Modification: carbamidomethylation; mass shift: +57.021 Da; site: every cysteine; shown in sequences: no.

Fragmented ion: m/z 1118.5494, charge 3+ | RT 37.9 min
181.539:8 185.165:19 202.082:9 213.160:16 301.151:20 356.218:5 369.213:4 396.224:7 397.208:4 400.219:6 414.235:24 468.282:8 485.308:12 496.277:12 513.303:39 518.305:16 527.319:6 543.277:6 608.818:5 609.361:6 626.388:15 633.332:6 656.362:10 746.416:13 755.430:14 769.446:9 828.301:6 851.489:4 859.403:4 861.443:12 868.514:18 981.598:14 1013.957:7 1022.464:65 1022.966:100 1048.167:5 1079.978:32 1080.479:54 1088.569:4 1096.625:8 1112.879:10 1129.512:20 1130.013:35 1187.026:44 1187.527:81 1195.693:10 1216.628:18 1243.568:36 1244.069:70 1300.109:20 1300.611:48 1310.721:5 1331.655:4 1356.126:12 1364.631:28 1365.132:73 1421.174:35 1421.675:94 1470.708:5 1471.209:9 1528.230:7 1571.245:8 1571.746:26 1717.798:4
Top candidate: LVSNVIELLDVDPNDQEEDGANIDLDSQRK (very high)
Theoretical neutral mass: 3352.6270 Da
Precursor error: -0.2 ppm
Matched intensity: 95%
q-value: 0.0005
Protein: 26S proteasome regulatory subunit 6A (PSMC3, P17980)
Protein's organism: Homo sapiens
Stretches of unproven order: L1-V2, S3-N4, P13-D15, Q16-E18, G20-A21, N22-I23, S27-K30
Peak annotations:
181.539 8 ?
185.165 19 a2
202.082 9 int. SN
213.160 16 b2
301.151 20 int. VSN
356.218 5 int. IEL
369.213 4 ?
396.224 7 b4-H2O
397.208 4 b4-NH3
400.219 6 int. VSNV
414.235 24 b4
468.282 8 ?
485.308 12 a5
496.277 12 b5-NH3
513.303 39 b5
518.305 16 y4
527.319 6 ?
543.277 6 ?
608.818 5 y11^2
609.361 6 b6-NH3
626.388 15 b6
633.332 6 y5
656.362 10 ?
746.416 13 y6
755.430 14 b7
769.446 9 ?
828.301 6 ?
851.489 4 b8-NH3
859.403 4 y15^2
861.443 12 y7
868.514 18 b8
981.598 14 b9
1013.957 7 y18-NH3^2
1022.464 65 y18^2
1022.966 100 y18^2 M+1
1048.167 5 ?
1079.978 32 y19^2
1080.479 54 y19^2 M+1
1088.569 4 y9
1096.625 8 b10
1112.879 10 prec-NH3^3
1129.512 20 y20^2
1130.013 35 y20^2 M+1
1187.026 44 y21^2
1187.527 81 y21^2 M+1
1195.693 10 b11
1216.628 18 y11
1243.568 36 y22^2
1244.069 70 y22^2 M+1
1300.109 20 y23^2
1300.611 48 y23^2 M+1
1310.721 5 b12
1331.655 4 y12
1356.126 12 y24-NH3^2
1364.631 28 y24^2
1365.132 73 y24^2 M+1
1421.174 35 y25^2
1421.675 94 y25^2 M+1
1470.708 5 y26^2
1471.209 9 y26^2 M+1
1528.230 7 ?
1571.245 8 y28^2
1571.746 26 y28^2 M+1
1717.798 4 y15

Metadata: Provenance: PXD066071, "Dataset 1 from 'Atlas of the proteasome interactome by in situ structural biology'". Organism(s): Homo sapiens. Experimental condition: treatment: in situ SDA crosslinking with UV; fraction: SEC fraction 5. Protease used: trypsin. The measurements were made on Orbitrap Eclipse.